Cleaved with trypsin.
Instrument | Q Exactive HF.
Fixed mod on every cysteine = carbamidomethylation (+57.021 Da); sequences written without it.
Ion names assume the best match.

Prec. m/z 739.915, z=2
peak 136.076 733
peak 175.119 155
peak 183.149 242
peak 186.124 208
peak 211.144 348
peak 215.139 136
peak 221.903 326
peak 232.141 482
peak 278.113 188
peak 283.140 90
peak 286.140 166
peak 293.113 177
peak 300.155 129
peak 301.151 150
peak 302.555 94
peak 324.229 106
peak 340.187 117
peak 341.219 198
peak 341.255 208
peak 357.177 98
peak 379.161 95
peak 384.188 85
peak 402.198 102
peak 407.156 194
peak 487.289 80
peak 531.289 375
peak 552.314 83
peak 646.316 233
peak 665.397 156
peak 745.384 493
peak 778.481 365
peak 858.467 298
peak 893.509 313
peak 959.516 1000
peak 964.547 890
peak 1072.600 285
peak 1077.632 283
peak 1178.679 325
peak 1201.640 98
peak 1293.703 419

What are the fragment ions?
ion	m/z
y8	964.547
immonium Y	136.076
y11	1293.703
y6	778.481
y10	1178.679
y7	893.509
y9	1077.632
b2	186.124
y5	665.397
y1	175.119
b3	301.151
int. TI	215.139
int. IAD	300.155
b4	402.198
b3-H2O	283.140
b4-H2O	384.188
y4	552.314

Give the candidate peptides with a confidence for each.
GKDTIADIITYIR
Confidence: 0.99
Probable second peptide in the scan: GGYEITIVDALDGR/2 at m/z 739.88, with y2 232.141, b3 278.113, b4 407.156, y5 531.289, y6 646.316, y7 745.384, y8 858.467, y9 959.516, y10 1072.600, y11 1201.640